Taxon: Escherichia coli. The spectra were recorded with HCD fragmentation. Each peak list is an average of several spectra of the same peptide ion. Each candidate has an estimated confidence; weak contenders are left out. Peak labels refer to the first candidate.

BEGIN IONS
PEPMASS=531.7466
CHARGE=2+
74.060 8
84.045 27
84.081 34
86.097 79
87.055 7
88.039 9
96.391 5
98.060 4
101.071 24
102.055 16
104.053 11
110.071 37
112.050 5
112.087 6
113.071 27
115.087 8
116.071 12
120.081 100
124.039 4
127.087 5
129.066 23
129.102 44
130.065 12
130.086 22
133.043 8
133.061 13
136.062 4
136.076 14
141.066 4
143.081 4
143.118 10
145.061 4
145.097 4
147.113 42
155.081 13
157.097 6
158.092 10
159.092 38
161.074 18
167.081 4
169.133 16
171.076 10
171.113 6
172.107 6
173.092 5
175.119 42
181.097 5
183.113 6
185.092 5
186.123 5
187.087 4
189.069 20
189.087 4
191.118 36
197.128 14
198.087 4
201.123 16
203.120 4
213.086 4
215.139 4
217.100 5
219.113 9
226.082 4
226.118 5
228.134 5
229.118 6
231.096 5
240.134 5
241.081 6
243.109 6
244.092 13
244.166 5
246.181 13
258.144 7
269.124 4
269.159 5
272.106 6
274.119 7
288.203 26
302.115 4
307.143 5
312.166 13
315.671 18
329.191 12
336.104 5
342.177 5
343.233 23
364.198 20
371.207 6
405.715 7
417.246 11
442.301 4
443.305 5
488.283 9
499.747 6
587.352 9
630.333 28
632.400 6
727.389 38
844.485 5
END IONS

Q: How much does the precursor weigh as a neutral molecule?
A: Take the m/z, subtract 1.00728, multiply what remains by 2, and you get 1061.479 Da.

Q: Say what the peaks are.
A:
120.081 → Imm-F
175.119 → y1
727.389 → y7
630.333 → y6
189.069 → b2
364.198 → y7^2
161.074 → a2
315.671 → y6^2
312.166 → y3-NH3
329.191 → y3
104.053 → Imm-M
158.092 → y1-NH3
112.087 → Imm-R-NH3
499.747 → p-CH4SO^2
272.106 → b3-CH4SO
336.104 → b3

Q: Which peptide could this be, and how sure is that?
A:
1) GMM(+15.99)PPGFPGR, 95%

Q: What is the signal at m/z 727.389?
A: mz=727.389; ion=y7; description=the last 7 residues (PPGFPGR), charge 1+

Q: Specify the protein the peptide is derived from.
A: Signal recognition particle protein (ffh, P0AGD7), residues 444 to 453.

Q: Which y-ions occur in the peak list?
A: y1, y3, y6 and y7.